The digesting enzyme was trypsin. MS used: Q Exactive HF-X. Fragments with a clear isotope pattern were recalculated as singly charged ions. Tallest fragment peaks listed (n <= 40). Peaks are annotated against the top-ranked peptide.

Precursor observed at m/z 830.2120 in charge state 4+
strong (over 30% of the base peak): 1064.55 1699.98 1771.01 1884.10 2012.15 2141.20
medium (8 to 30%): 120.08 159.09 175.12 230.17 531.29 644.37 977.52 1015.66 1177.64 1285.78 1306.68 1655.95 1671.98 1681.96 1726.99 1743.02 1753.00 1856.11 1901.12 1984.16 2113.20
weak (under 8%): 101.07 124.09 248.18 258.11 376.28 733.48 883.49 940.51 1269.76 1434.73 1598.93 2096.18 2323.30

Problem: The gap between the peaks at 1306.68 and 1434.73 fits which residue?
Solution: A residue mass of 128.06, that of glutamine (Q), matches the observed gap of 128.05.

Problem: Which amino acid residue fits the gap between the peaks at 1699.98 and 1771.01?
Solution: The peaks are 71.03 apart, matching alanine (A) with residue mass 71.04.

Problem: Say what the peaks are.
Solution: 101.07 Q immonium, 120.08 F immonium, 159.09 W immonium, 175.12 y1, 230.17 cleaved tag, 258.11 int. QE, 531.29 y4, 644.37 y5, 977.52 y7, 1015.66 b5, 1064.55 y8, 1177.64 y9, 1269.76 b7-NH3, 1306.68 y10, 1434.73 y11, 1598.93 b11, 1671.98 a12, 1681.96 b12-H2O, 1699.98 b12, 1743.02 a13, 1753.00 b13-H2O, 1771.01 b13, 1856.11 a14, 1884.10 b14, 1984.16 a15, 2012.15 b15, 2113.20 a16, 2141.20 b16, 2323.30 b18-H2O

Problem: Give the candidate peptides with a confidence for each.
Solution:
#1 (tmt)-VTK(tmt)LDRDPASGTALQEISFWLNLER	very high

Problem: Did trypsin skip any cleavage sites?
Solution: Yes, 2: after K3 and R6.

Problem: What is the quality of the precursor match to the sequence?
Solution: The computed m/z is 830.2119; the error is therefore +0.1 ppm.

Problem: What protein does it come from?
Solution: Cytoplasmic dynein 1 heavy chain 1 (DYNC1H1, Q14204), residues 259 to 283.

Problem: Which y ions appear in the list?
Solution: y1, y4, y5, y7, y8, y9, y10 and y11.